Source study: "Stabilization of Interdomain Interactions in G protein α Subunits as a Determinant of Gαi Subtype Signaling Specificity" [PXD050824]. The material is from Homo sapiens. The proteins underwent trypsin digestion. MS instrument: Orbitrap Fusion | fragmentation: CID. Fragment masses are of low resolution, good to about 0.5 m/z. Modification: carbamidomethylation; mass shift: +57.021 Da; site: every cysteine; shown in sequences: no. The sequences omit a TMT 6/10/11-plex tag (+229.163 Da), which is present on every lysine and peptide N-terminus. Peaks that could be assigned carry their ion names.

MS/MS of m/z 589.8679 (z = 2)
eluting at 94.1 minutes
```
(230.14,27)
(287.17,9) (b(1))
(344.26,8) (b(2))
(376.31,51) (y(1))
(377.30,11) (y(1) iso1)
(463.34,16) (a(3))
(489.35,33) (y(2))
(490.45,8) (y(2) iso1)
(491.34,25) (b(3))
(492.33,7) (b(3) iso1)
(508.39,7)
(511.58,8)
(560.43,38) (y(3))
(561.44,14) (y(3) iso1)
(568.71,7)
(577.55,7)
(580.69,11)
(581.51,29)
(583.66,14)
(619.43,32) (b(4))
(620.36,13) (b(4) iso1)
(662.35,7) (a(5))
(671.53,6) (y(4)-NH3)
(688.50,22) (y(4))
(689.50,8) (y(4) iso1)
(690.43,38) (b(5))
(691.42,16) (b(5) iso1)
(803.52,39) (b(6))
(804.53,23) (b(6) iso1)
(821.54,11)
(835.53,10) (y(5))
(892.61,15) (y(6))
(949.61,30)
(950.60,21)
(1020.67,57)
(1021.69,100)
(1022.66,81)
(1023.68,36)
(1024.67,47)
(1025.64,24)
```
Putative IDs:
#1 GGFQALK, probability 0.99
Modifications: only the fixed ones; Elemental formula: C49[13C]8H93N11[15N]2O13; Monoisotopic mass: 1177.7225 Da; Cleavages seen: 6 of 6; Species: Homo sapiens; Stretches of unproven order: none